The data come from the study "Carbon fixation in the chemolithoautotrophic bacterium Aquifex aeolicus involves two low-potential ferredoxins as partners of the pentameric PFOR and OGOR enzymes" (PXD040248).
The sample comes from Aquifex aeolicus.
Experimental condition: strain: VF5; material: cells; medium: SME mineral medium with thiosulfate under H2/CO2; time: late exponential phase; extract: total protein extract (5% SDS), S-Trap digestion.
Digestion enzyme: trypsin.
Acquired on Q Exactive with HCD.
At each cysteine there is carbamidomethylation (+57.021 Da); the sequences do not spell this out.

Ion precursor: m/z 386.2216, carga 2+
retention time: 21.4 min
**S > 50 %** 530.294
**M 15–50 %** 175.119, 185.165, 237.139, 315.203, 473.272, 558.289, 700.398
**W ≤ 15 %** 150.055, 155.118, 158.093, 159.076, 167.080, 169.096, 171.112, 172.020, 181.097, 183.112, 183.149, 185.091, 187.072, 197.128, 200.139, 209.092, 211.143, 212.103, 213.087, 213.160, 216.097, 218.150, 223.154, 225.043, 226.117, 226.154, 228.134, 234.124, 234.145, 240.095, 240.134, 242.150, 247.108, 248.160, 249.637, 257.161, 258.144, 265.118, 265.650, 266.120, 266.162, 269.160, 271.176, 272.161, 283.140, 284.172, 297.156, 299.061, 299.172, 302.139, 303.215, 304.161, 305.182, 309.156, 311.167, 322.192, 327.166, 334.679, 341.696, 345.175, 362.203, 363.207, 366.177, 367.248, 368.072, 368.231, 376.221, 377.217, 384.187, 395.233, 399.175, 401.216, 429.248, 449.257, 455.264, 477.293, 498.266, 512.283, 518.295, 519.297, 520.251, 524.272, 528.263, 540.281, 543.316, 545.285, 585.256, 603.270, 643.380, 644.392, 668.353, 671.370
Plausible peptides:
#1 AGLGPAASK: near certain
Mods: none
Share of listed intensity explained: 43%
Species: Aquifex aeolicus
Stretches of unproven order: S8-K9
What each peak is: int GPA at 226.117, y5-H2O²⁺ at 228.134, y2 at 234.145, y5²⁺ at 237.139, int PAA at 240.134, b3 at 242.150, y6²⁺ at 265.650, a4 at 271.176, int GPAA at 297.156, b4 at 299.172, y3 at 305.182, y7²⁺ at 322.192, int PAAS at 327.166, y8-H2O²⁺ at 341.696, y4 at 376.221, precursor-H2O²⁺ at 377.217, y5-H2O at 455.264, y5 at 473.272, y6-H2O at 512.283, y6 at 530.294, y7 at 643.380, y8 at 700.398